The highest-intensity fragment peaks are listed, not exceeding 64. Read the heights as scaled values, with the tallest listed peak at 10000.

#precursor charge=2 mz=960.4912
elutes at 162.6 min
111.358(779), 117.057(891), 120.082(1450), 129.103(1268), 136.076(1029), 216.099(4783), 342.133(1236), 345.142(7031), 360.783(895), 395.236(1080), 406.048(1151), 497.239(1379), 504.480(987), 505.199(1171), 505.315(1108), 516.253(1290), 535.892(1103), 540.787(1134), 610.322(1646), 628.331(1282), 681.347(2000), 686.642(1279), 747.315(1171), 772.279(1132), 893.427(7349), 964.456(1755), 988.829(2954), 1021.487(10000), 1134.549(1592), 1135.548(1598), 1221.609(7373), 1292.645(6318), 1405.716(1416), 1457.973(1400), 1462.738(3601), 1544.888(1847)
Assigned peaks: 1021.487 y9, 1221.609 y11, 893.427 y7, 345.142 b3, 1292.645 y12, 216.099 b2, 1462.738 y14, 681.347 y5, 964.456 y8, 610.322 b6-H2O, 1135.548 y10 13C, 1134.549 y10, 1405.716 y13, 497.239 b5-H2O, 628.331 b6, 129.103 y1-H2O, 136.076 imm. Y
Proposed peptides: {"SQEIGLASLGAPDEYIEK": 0.99}
Mods: none; Precursor mass error: +8.0 ppm; Intensity explained: 72%; Backbone bonds with an ion: 11 of 17; Protein match: Phenylalanine-4-hydroxylase (PAH, P00439); Residues: 303-320; Measured neutral mass: 1918.968 Da

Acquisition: In terms of species, the sample is from Homo sapiens. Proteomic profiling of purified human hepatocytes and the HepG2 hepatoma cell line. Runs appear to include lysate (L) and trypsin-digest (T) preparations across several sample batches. Experimental condition: method: Q Exactive, LC-MS/MS. The spectra were recorded with HCD fragmentation.